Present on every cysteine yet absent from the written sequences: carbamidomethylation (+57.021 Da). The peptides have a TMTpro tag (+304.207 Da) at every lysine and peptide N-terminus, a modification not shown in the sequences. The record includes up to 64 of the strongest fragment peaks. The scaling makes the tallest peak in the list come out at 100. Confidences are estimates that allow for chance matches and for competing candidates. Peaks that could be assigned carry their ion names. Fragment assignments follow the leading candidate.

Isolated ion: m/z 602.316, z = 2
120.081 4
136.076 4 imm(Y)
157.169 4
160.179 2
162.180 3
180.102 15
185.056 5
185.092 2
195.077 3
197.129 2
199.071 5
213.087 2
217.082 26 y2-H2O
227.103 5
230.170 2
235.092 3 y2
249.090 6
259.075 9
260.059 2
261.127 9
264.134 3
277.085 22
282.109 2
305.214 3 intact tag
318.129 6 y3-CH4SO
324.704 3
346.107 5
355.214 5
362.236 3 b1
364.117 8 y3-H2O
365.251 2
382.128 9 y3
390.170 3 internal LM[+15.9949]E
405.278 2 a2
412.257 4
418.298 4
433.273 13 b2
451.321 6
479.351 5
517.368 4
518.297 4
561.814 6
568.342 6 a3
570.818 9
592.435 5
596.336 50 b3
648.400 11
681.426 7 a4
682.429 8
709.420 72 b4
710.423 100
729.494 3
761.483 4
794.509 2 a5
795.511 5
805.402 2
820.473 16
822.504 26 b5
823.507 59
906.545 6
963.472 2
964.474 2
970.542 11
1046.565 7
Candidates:
1) GAYLLM[+15.9949]ES: 0.99
Molecular formula: C47[13C]7H87N9[15N]2O17S
Calculated monoisotopic mass: 1202.6178 Da
Cleavages seen: 6 of 7
Peptide ends: one end was not made by the enzyme
Residues the ladder does not order: E7-S8

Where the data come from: In terms of species, the sample is from Mus musculus. Sample conditions: extract: streptavidin-enriched biotinylated proteins; fraction: fraction 5. Proteins were cut into peptides with trypsin. Peptides were fragmented with HCD.